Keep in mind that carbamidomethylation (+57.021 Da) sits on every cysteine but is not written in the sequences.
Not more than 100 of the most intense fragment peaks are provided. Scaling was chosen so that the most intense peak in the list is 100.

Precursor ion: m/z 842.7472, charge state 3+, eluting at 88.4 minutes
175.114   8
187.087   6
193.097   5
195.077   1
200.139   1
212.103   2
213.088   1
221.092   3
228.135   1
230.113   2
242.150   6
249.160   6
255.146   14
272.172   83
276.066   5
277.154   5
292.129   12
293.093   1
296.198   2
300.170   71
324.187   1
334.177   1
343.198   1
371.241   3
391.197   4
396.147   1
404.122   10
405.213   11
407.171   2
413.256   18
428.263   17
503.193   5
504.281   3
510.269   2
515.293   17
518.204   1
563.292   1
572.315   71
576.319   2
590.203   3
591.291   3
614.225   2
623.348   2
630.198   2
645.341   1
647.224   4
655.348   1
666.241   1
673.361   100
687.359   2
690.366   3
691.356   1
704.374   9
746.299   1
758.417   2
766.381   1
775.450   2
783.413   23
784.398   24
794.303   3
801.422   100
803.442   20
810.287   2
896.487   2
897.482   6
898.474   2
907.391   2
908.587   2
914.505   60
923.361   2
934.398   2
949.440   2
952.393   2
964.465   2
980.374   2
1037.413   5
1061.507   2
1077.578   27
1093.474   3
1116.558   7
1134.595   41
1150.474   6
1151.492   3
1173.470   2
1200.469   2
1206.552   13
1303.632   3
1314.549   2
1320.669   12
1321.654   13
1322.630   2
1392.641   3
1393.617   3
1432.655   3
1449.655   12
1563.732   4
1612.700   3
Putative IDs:
1. LWIYQVCDQWGYLQTGSGVPR [99%]
Modified residues: only the fixed ones; Calculated mass: 2525.2162 Da; Cleavages seen: 17 of 20; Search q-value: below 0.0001; From protein: Uncharacterized protein (SMACR_01511, A0A8S8ZJU7); Order not shown by the fragments: L1-W2, D8-Q9, P20-R21
Peak identities:
int GY-28 193.097
int QV-28 200.139
int QT-18 212.103
int GY 221.092
int QV 228.135
int QT 230.113
int LQ 242.150
int IY-28 249.160
y2-17 255.146
y2 272.172
int CD 276.066
int IY 277.154
int YQ 292.129
b2 300.170
int GYL 334.177
int LQT 343.198
y3 371.241
int YQV 391.197
int CDQ 404.122
int IYQ 405.213
int WGY 407.171
b3 413.256
y4 428.263
int QVCD 503.193
int IYQV 504.281
y5 515.293
y6 572.315
b4 576.319
int CDQW 590.203
int WIYQ 591.291
y7-18 655.348
y7 673.361
b5-17 687.359
b5 704.374
a6 775.450
y8-18 783.413
y8-17 784.398
y8 801.422
b6 803.442
y9-18 896.487
y9-17 897.482
y9 914.505
y10 1077.578
y11 1134.595
b9 1206.552
y12-17 1303.632
y12 1320.669
b10 1392.641
b11-17 1432.655
b11 1449.655
y14 1563.732
b12 1612.700

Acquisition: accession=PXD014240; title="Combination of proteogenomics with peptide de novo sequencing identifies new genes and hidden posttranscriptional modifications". The specimen is from Sordaria macrospora. The sample: strain: R19027 (wild type); genotype: wild type; genome: PRJNA391581; material: mycelium; time: 7 days; medium: BMM liquid medium; method: trypsin digestion, pH 8. Digested with trypsin.